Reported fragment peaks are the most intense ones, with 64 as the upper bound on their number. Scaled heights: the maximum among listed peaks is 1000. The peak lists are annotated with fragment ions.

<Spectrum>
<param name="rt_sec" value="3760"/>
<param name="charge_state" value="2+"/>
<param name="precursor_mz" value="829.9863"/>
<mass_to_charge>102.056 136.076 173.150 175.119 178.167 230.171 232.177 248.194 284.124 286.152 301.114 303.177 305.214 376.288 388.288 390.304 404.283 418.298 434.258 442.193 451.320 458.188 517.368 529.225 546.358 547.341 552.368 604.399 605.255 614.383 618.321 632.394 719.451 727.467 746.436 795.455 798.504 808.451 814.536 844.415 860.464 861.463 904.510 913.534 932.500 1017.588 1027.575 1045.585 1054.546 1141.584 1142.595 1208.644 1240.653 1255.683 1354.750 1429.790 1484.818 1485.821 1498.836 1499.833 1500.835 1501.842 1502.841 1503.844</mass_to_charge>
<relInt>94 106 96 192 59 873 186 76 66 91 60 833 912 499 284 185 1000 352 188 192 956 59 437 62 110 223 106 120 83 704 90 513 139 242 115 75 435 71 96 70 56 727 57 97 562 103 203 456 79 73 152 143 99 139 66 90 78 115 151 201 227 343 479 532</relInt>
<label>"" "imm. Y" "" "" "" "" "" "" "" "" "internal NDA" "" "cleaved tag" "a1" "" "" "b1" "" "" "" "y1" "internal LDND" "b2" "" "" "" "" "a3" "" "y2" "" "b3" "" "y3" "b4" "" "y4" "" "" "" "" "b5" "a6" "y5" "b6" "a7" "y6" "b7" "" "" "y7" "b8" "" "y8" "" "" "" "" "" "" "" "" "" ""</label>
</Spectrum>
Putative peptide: [+304.2071]-VLDNDALYK[+304.2071]
Estimated probability: 99%
Chemical formula: C63[13C]14H125N13[15N]4O22 | Calculated mass: 1657.9536 Da | Intensity explained: 54% | Bond coverage: 8 of 8 | Residues the ladder does not order: none

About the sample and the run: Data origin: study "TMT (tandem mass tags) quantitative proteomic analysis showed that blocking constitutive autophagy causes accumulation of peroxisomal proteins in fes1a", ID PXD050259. Species: Arabidopsis thaliana. Recorded for this sample: material: seedlings; medium: MS solid medium. Proteins were subjected to digestion with trypsin. These are HCD spectra acquired on Q Exactive HF.